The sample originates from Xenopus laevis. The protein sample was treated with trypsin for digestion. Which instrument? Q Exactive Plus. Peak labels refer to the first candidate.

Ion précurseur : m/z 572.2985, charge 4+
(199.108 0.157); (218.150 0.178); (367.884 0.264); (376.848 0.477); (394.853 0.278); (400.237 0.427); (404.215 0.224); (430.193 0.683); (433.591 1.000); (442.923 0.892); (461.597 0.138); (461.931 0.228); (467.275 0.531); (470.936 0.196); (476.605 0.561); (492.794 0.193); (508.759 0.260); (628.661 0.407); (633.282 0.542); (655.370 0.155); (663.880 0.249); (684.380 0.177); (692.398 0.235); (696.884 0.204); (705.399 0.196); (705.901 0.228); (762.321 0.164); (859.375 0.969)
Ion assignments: 218.150 (y2 +AK) | 404.215 (y4 +GE) | 633.282 (y7 +GGD) | 762.321 (y8 +E) | 859.375 (y9 +P) | 430.193 (y9^2) | 367.884 (b9^3) | 400.237 (b10^3 +P) | 663.880 (b11^2 +Q) | 442.923 (b11^3) | 476.605 (b12^3 +T) | 655.370 (b11-NH3^2) | 705.399 (b12-H2O^2) | 705.901 (b12-NH3^2) | 199.108 (int TP)
Suggested sequence: RPFRPRPPPPQTPEGGDGEAK
How sure: probable
Close rivals: none
Molecular formula: C100H156N32O30
Intensity explained: 58%